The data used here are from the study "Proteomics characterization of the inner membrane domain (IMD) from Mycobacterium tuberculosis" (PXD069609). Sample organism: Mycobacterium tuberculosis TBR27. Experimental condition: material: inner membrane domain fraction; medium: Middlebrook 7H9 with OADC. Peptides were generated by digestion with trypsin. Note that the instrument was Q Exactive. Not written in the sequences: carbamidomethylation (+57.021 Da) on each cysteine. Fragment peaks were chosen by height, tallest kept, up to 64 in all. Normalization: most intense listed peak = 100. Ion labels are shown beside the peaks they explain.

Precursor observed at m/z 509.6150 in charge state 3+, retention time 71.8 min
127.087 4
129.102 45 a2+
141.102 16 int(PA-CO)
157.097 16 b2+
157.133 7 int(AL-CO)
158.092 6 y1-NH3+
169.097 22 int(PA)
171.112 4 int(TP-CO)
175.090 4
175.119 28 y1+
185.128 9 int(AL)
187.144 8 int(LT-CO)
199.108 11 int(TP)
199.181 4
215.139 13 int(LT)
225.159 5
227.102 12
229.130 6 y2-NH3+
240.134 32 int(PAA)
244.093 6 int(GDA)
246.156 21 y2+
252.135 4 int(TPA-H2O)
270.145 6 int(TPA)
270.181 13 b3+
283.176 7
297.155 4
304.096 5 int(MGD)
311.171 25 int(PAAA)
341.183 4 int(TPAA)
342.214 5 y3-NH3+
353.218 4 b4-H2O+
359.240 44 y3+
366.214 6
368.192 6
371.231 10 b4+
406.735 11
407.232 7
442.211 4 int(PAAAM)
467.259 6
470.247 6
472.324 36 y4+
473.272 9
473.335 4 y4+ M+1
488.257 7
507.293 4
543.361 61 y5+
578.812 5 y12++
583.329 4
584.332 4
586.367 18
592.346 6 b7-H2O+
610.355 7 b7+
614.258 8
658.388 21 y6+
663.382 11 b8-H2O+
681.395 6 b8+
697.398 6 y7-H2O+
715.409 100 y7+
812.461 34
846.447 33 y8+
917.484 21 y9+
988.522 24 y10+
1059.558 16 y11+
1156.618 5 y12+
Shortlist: {"GVLTPAAAMGDALLAR": "99%"}
Monoisotopic mass: 1525.8286 Da
Mass error: -3.6 ppm
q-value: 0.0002
Source protein: Trans-acting enoyl reductase (Rv2953, P9WGV5)
Location: 389-404
Taxon: Mycobacterium tuberculosis
Measured neutral mass: 1525.823 Da
Residues whose order the peaks leave open: G1-V2